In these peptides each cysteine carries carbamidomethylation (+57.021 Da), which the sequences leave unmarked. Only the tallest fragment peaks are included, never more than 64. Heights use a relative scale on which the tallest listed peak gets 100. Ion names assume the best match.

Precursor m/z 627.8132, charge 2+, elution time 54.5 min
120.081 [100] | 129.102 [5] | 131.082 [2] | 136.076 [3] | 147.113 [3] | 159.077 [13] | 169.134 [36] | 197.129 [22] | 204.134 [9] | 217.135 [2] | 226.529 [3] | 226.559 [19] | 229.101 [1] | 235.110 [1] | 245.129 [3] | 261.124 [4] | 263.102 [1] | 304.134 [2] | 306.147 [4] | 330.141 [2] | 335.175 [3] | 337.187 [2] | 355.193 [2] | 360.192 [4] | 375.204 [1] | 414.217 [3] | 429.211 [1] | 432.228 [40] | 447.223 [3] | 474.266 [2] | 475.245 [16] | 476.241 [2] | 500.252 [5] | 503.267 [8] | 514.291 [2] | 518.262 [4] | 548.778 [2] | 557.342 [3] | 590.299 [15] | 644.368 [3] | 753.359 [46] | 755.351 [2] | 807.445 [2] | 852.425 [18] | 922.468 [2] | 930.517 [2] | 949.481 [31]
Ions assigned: 147.113 = y1 +K, 204.134 = y2 +G, 335.175 = y3 +M, 432.228 = y4 +P, 503.267 = y5 +A, 590.299 = y6 +S, 753.359 = y7 +Y, 852.425 = y8 +V, 949.481 = y9 +P, 475.245 = y9++, 548.778 = y10++ +F, 159.077 = b2 +TG, 306.147 = b3 +F, 129.102 = y1-H2O, 414.217 = y4-H2O, 131.082 = a2, 169.134 = internal-PV-CO, 197.129 = internal-PV, 217.135 = internal-FP-CO, 229.101 = internal-PM, 245.129 = internal-FP, 360.192 = internal-PVY, 447.223 = internal-PVYS, 518.262 = internal-PVYSA, 120.081 = F immonium, 136.076 = Y immonium
Call: TGFPVYSAPMGK
Confidence: 99%
Error: +0.3 ppm
Matched intensity: 86%
Bond coverage: 10 of 11
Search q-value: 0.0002
Stretches of unproven order: T1-G2

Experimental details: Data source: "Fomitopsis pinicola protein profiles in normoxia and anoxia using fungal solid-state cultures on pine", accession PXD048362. Derived from Fomitopsis pinicola. Peptides were produced with trypsin as the protease. Mass spectrometer: Orbitrap Exploris 480.